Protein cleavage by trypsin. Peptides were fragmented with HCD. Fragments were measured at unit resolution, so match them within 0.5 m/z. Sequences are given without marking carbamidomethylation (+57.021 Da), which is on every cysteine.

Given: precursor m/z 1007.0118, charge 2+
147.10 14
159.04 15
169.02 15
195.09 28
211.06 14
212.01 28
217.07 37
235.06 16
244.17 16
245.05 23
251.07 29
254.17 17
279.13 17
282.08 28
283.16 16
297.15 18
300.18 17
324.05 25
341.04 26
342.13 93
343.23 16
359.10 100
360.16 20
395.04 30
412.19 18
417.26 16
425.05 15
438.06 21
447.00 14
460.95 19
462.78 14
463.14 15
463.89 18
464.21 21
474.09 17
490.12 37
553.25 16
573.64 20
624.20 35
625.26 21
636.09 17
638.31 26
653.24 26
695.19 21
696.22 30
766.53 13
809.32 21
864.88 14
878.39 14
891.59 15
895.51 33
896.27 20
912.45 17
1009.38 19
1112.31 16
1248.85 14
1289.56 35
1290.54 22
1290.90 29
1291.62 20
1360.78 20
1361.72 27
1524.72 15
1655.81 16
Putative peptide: NPFMYAPAILSLAAQYDK
Est. probability: 99%
Other candidates: none in contention
Modified residues: none
Matched intensity: 44%
Cleavages seen: 11 of 17
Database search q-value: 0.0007
Order taken from the database: N1-P2, P7-L10, S11-L12, Y16-D17
Matched peaks:
147.10 14 y1
159.04 15 n/a
169.02 15 n/a
195.09 28 b2-NH3
211.06 14 n/a
212.01 28 b2
217.07 37 n/a
235.06 16 n/a
244.17 16 n/a
245.05 23 y2-NH3
251.07 29 n/a
254.17 17 n/a
279.13 17 n/a
282.08 28 n/a
283.16 16 n/a
297.15 18 n/a
300.18 17 n/a
324.05 25 n/a
341.04 26 b3-H2O
342.13 93 b3-NH3
343.23 16 n/a
359.10 100 b3
360.16 20 b3 iso1
395.04 30 n/a
412.19 18 n/a
417.26 16 n/a
425.05 15 y3
438.06 21 n/a
447.00 14 n/a
460.95 19 n/a
462.78 14 n/a
463.14 15 n/a
463.89 18 n/a
464.21 21 n/a
474.09 17 n/a
490.12 37 b4
553.25 16 y4
573.64 20 n/a
624.20 35 y5
625.26 21 n/a
636.09 17 b5-NH3
638.31 26 n/a
653.24 26 b5
695.19 21 y6
696.22 30 a6
766.53 13 n/a
809.32 21 n/a
864.88 14 n/a
878.39 14 y8-NH3
891.59 15 n/a
895.51 33 y8
896.27 20 n/a
912.45 17 n/a
1009.38 19 n/a
1112.31 16 n/a
1248.85 14 n/a
1289.56 35 y12
1290.54 22 y12 iso1
1290.90 29 n/a
1291.62 20 n/a
1360.78 20 y13
1361.72 27 n/a
1524.72 15 n/a
1655.81 16 n/a